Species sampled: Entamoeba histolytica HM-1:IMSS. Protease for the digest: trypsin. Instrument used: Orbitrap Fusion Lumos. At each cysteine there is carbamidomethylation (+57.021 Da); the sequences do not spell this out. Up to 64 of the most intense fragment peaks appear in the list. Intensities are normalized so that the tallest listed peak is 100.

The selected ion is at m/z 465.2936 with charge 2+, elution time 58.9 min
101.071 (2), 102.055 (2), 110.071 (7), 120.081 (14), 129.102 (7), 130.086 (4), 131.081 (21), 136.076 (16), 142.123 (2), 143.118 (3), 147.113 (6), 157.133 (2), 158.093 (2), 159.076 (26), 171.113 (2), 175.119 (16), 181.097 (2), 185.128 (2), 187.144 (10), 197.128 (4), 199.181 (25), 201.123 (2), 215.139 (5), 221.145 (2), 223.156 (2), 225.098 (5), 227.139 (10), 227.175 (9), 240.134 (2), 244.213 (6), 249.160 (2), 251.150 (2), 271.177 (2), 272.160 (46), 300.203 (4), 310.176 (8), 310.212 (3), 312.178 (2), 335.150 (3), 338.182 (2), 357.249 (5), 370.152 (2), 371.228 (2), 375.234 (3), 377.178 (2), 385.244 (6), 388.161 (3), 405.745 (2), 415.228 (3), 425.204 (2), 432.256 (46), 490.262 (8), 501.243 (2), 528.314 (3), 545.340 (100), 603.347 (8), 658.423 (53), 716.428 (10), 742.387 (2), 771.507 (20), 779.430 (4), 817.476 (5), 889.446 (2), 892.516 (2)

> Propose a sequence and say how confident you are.
SALIIGSIR (99%)

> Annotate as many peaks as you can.
y1 (175.119), y3 (375.234), y4 (432.256), y5 (545.340), y6 (658.423), y7 (771.507), b2 (159.076), b3 (272.160), b4 (385.244), y1-NH3 (158.093), y2-NH3 (271.177), y4-NH3 (415.228), y5-NH3 (528.314), a2 (131.081), a4 (357.249), IG-CO internal (143.118), AL-CO internal (157.133), IG internal (171.113), AL internal (185.128), LI-CO internal (199.181), SI internal (201.123), LI internal (227.175), IIGS internal (371.228)
Looks chimeric with: IYSHLAGIIDYK [z=3] - y1 (147.113), y2 (310.176), y3 (425.204), b4 (501.243), b7 (742.387), y7 (779.430), y8 (892.516)